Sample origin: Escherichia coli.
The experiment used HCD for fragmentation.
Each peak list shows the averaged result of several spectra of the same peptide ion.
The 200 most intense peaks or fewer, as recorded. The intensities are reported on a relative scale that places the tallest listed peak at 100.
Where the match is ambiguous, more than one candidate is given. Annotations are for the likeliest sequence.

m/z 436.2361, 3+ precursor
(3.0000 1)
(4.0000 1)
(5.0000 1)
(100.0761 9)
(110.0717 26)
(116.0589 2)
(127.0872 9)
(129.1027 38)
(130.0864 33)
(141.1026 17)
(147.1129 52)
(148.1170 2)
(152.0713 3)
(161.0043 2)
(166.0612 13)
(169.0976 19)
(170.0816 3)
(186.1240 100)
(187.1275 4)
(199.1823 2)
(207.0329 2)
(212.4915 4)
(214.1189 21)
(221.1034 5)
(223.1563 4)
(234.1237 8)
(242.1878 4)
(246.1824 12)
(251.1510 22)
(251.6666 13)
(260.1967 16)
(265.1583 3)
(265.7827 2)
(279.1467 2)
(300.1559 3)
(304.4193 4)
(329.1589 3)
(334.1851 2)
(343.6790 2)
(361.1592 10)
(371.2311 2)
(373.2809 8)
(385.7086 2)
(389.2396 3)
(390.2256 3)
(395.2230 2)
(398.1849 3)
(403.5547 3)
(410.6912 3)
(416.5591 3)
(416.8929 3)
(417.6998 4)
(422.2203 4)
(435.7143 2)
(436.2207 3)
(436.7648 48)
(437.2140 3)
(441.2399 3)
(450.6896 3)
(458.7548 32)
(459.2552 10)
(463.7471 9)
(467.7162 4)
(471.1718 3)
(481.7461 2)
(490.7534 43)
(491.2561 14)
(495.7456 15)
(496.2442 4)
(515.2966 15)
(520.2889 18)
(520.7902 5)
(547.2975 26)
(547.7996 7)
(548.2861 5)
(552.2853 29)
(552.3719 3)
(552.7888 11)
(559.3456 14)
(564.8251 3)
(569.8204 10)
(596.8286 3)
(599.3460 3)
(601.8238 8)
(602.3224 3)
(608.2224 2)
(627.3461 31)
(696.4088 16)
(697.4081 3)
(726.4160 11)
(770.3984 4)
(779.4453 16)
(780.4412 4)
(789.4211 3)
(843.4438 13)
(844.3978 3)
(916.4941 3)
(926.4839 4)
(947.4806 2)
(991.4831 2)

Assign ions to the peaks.
110.0717	imm(H)
129.1027	y1-H2O
130.0864	y1-NH3
147.1129	y1
148.1170	y1 iso1
186.1240	a2
187.1275	a2 iso1
214.1189	b2
223.1563	int. IH-CO
242.1878	y2-H2O
251.1510	int. IH
251.6666	y4²⁺
260.1967	y2
300.1559	int. GEL
373.2809	y3
390.2256	y7-CH4SO²⁺
398.1849	int. IHM[+15.9949]
422.2203	y7²⁺
437.2140	int. HGEL
458.7548	y8-CH4SO²⁺
459.2552	y8-CH4SO²⁺ iso1
467.7162	b8²⁺
471.1718	int. M[+15.9949]HGE
481.7461	y8-H2O²⁺
490.7534	y8²⁺
491.2561	y8²⁺ iso1
515.2966	y9-CH4SO²⁺
547.2975	y9²⁺
547.7996	y9²⁺ iso1
559.3456	y5
564.8251	y10-CH4SO²⁺
596.8286	y10²⁺
696.4088	y6
697.4081	y6 iso1
779.4453	y7-CH4SO
780.4412	y7-CH4SO iso1
843.4438	y7
916.4941	y8-CH4SO

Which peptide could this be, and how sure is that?
NVIHM[+15.9949]HGELLK - 0.99